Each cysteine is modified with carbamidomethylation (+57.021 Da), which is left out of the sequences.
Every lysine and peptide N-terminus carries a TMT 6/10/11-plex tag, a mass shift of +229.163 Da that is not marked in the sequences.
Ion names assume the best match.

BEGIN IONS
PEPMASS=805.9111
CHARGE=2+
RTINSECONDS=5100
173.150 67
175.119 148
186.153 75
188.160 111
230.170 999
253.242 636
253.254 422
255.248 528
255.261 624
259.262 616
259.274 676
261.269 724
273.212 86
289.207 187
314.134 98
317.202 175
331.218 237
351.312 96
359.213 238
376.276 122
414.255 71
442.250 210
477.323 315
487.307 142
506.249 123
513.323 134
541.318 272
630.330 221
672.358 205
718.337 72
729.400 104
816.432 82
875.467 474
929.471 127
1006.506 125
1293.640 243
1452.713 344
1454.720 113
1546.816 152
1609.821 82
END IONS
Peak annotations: 376.276 y1, 477.323 y2, 875.467 y6, 1006.506 y7, 359.213 b1, 506.249 b2, 442.250 b2-CH4SO, 541.318 b3-CH4SO, 672.358 b4-CH4SO, 331.218 a1, 230.170 tag ion
Potential peptides:
- EM[Oxidation]VMPGEDTK: confident
Formula: C62[13C]8H117N13[15N]2O23S2
Error: -1.3 ppm
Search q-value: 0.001
Taxon: Mytilus galloprovincialis
Neutral mass: 1609.808 Da
Likely interfering peptide: SPSEVSNQIYTR [z=2] - 175.119 y1, 414.255 b2, 630.330 b4, 729.400 b5, 816.432 b6, 1293.640 y11

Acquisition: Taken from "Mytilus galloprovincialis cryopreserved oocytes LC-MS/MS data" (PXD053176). The biological source of the sample is Mytilus galloprovincialis. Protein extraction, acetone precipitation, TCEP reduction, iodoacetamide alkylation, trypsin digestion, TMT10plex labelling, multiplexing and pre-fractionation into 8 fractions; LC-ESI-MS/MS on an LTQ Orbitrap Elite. Sample conditions: material: oocytes; multiplexed conditions: seawater control, DMSO 1.5 M, ethylene glycol 1.5 M, each cryoprotectant with flash freezing or monitored slow freezing; fraction: 3. enzyme=trypsin. Tandem mass spectra were obtained on LTQ Orbitrap Elite.